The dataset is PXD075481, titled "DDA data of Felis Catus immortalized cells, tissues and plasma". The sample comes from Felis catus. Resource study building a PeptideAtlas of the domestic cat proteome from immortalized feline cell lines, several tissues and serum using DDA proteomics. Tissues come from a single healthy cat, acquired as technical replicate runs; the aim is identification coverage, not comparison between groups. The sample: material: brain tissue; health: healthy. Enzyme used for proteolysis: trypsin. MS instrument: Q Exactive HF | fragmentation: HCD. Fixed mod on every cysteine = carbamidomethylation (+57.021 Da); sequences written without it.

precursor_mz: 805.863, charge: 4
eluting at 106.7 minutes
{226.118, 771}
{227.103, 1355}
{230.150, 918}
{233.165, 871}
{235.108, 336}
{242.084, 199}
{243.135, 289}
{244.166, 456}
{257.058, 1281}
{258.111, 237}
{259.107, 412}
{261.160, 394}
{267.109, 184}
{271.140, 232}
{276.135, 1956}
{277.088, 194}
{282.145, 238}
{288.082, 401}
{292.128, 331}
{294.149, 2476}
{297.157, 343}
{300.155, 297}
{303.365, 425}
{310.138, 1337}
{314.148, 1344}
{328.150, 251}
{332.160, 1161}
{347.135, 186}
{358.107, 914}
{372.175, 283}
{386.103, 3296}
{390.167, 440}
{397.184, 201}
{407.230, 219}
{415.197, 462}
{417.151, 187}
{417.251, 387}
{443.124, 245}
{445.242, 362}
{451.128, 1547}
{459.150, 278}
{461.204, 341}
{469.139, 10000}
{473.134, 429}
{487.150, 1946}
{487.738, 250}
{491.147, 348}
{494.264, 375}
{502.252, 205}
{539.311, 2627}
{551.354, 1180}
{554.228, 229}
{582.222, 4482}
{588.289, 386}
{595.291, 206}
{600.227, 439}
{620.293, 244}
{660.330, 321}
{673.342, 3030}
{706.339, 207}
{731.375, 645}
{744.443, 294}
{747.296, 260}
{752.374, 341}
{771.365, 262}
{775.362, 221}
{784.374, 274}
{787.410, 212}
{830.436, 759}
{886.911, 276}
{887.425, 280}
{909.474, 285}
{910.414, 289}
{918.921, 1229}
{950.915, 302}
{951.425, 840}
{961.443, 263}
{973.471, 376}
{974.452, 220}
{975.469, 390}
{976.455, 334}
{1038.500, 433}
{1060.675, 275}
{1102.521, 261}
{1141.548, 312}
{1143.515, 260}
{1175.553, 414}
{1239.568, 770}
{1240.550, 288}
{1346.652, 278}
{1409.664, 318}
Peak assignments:
- 294.149: y2
- 276.135: y2-H2O
- 918.921: y17-CH4SO++
- 230.150: y2-CH4SO
- 1239.568: y10
- 588.289: y10-CH4SO++
- 973.471: y8
- 494.264: y4
- 752.374: y14-CH4SO++
- 1409.664: y12
- 950.915: y17++
- 784.374: y14++
- 771.365: y6
- 1102.521: y9
- 620.293: y10++
- 775.362: y14-H2O++
- 407.230: y3
Peptide: CPETLFQPSFIGM[+15.9949]ESAGIHETTYNSIM[+15.9949]K
Chance of being right: 90%
PTMs: oxidation on M13 and oxidation on M27 | Calculated monoisotopic mass: 3219.4563 Da | Bond coverage: 10 of 27 | Observed mass: 3219.423 Da